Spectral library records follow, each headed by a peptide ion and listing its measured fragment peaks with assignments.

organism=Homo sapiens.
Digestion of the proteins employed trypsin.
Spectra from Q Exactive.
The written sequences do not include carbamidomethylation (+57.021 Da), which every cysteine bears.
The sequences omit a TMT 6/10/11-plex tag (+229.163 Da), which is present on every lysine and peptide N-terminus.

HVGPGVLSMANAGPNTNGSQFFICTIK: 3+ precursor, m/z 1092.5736
104.053 7 M immonium
120.081 13 F immonium
155.082 13 internal-GP
167.082 6
173.150 14
186.087 7 internal-AN
212.103 24 internal-PN
216.098 13 internal-NT
226.155 7
230.170 85 cleaved tag
254.150 6 internal-VGP
267.149 7 internal-FF-CO
269.125 7 internal-GPN
283.177 8
295.142 13 internal-FF
313.151 10 internal-PNT
339.234 23 a1
367.229 100 b1
376.276 67 y1
438.302 11 a2
466.298 59 b2
489.360 24 y2
523.319 43 b3
590.408 28 y3
677.393 70 b5
748.467 71 a6
750.438 54 y4
776.462 80 b6
861.551 8 a7
863.523 24 y5
889.546 36 b7
958.567 55 b8-H2O
976.577 27 b8
1010.591 17 y6
1079.623 6 a9
1089.607 11 b9-H2O
1107.619 10 b9
1157.660 9 y7
1178.654 8 b10
1292.697 15 b11
Probability: 99%

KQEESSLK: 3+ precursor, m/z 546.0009
110.072 7
132.142 7
158.132 7
173.150 9
176.160 8
186.153 8
188.160 8
221.160 7
230.170 100 cleaved tag
247.197 6
376.277 32 y1
430.303 6
432.313 6
489.361 10 y2
559.435 15 a1
576.394 9 y3
587.430 9 b1
663.428 13 y4
687.494 6 a2
715.490 7 b2
739.439 12
792.469 9 y5
816.537 15 a3
844.532 13 b3
921.514 7 y6
933.549 12
936.561 17
945.580 14 a4
973.574 12 b4
1032.612 6 a5
1049.575 8 y7
1060.607 15 b5
1119.647 16 a6
1129.635 7 b6-H2O
1147.641 18 b6
1232.729 6
1319.751 7
1321.748 17
1325.768 17
1478.871 28
Probability: 99%